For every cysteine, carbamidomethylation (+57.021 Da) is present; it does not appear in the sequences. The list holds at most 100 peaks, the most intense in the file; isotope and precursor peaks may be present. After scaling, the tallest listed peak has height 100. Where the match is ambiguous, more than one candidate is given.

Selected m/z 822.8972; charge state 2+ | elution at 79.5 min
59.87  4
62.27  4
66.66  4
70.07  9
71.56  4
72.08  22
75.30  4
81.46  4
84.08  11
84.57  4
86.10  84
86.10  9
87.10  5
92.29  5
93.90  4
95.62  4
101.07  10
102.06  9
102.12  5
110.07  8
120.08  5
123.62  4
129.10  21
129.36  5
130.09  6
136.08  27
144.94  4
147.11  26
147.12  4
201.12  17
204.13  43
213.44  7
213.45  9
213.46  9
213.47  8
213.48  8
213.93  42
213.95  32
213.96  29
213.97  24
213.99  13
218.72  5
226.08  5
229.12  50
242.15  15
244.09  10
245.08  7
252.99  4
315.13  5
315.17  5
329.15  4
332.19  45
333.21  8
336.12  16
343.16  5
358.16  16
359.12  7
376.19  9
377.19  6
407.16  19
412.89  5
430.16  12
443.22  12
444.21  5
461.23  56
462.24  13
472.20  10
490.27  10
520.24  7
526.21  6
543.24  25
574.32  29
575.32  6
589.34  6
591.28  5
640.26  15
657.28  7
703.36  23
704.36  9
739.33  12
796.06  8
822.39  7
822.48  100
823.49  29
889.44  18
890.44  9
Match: LDENANVWEIEQGK 0.99
Modifications: none; Precursor error: +0.4 ppm; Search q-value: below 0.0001; Protein: Allantoinase (CNAG_00934, J9VTY6); Protein positions: 43-56; Measured neutral mass: 1643.780 Da; Stretches of unproven order: L1-D2
Annotation:
- 147.11: y1
- 204.13: y2
- 332.19: y3
- 461.23: y4
- 574.32: y5
- 703.36: y6
- 889.44: y7
- 229.12: b2
- 358.16: b3
- 472.20: b4
- 543.24: b5
- 657.28: b6
- 129.10: y1-H2O
- 130.09: y1-NH3
- 315.17: y3-NH3
- 443.22: y4-H2O
- 444.21: y4-NH3
- 526.21: b5-NH3
- 640.26: b6-NH3
- 739.33: b7-NH3
- 201.12: a2
- 226.08: int. EN-H2O
- 244.09: int. EN
- 245.08: int. DE
- 315.13: int. ENA
- 359.12: int. DEN
- 430.16: int. DENA
- 72.08: imm(V)
- 84.08: imm(K-NH3)
- 86.10: imm(L/I)
- 101.07: imm(Q)
- 102.06: imm(E)
- 87.10: imm(L/I) 13C
- 462.24: y4 13C
- 575.32: y5 13C
- 704.36: y6 13C
- 890.44: y7 13C

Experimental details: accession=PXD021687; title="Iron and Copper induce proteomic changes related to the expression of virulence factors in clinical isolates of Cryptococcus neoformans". Sample: Cryptococcus neoformans VNI. Recorded for this sample: strain: clinical isolate 2807 (VNI); material: cytoplasmic protein extract of yeast cells; medium: minimal medium. The protein sample was treated with trypsin for digestion. The peptides were measured on Q Exactive HF.